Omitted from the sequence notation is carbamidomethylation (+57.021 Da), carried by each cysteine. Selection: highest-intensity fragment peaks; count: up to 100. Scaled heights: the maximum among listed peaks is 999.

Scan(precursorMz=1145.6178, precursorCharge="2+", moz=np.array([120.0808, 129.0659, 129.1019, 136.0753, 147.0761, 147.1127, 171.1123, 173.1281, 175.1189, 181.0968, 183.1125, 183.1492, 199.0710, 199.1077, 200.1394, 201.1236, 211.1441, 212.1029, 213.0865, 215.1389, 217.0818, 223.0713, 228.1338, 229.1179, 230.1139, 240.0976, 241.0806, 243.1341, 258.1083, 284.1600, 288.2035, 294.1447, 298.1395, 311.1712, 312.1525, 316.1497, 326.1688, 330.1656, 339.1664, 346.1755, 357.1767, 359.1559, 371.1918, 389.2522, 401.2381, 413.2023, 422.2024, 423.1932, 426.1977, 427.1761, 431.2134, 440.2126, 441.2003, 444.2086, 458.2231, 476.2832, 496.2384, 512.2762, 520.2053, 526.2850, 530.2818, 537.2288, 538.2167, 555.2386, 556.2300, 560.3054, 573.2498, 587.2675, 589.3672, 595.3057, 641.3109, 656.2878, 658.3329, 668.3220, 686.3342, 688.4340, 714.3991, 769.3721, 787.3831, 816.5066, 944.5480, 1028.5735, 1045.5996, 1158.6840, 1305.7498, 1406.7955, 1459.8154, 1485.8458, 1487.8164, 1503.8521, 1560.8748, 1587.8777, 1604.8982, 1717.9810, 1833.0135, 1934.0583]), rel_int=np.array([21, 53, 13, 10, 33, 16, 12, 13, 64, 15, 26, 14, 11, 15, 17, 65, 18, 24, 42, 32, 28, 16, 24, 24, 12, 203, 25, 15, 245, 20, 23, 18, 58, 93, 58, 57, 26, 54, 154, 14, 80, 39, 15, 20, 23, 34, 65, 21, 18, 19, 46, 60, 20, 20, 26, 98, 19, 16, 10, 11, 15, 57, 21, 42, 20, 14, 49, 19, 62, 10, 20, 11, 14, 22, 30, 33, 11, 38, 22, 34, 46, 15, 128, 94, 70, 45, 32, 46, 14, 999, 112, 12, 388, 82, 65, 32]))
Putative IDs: {"EQVTDITPTFLTQQVISTLR": 0.99}
Modified residues: none
Formula: C101H168N26O34
Calculated mass: 2289.2216 Da
Matched intensity: 79%
Bond coverage: 17 of 19
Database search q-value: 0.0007
Precursor neutral mass: 2289.221 Da
Order not fixed by the main ion series: E1-Q2
Labelled peaks: 120.0808 is imm F, 171.1123 is int TP-CO, 173.1281 is int VT-CO, 175.1189 is y_1, 181.0968 is int TP-H2O, 183.1125 is int VT-H2O, 199.0710 is int TD-H2O, 199.1077 is int TP, 200.1394 is int QV-CO, 201.1236 is int VT, 215.1389 is int IT, 217.0818 is int TD, 228.1338 is int QV, 229.1179 is int DI, 230.1139 is a_2, 240.0976 is b_2-H2O, 241.0806 is b_2-NH3, 258.1083 is b_2, 288.2035 is y_2, 298.1395 is int VTD-H2O, 312.1525 is int TDI-H2O, 316.1497 is int VTD, 330.1656 is int TDI, 339.1664 is b_3-H2O, 346.1755 is int PTF, 357.1767 is b_3, 389.2522 is y_3, 401.2381 is int VIST, 431.2134 is int TDIT, 440.2126 is b_4-H2O, 441.2003 is b_4-NH3, 444.2086 is int QVTD, 458.2231 is b_4, 476.2832 is y_4, 555.2386 is b_5-H2O, 556.2300 is b_5-NH3, 560.3054 is int PTFLT, 573.2498 is b_5, 589.3672 is y_5, 668.3220 is b_6-H2O, 686.3342 is b_6, 688.4340 is y_6, 769.3721 is b_7-H2O, 787.3831 is b_7, 944.5480 is y_8, 1028.5735 is y_9-NH3, 1045.5996 is y_9, 1158.6840 is y_10, 1305.7498 is y_11, 1406.7955 is y_12, 1485.8458 is y_13-H2O, 1503.8521 is y_13, 1587.8777 is y_14-NH3, 1604.8982 is y_14, 1717.9810 is y_15, 1833.0135 is y_16, 1934.0583 is y_17

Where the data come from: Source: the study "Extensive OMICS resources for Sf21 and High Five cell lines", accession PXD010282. The study covers Spodoptera frugiperda and Trichoplusia ni. Conditions of this sample: strain: Sf21; material: cells; extract: tryptic peptides, high pH reversed-phase prefractionated; method: MaxQuant Andromeda peak list, HCD FTMS. Proteolysis was carried out with trypsin. Fragment peaks have been charge-reduced to 1+ wherever their charge could be determined.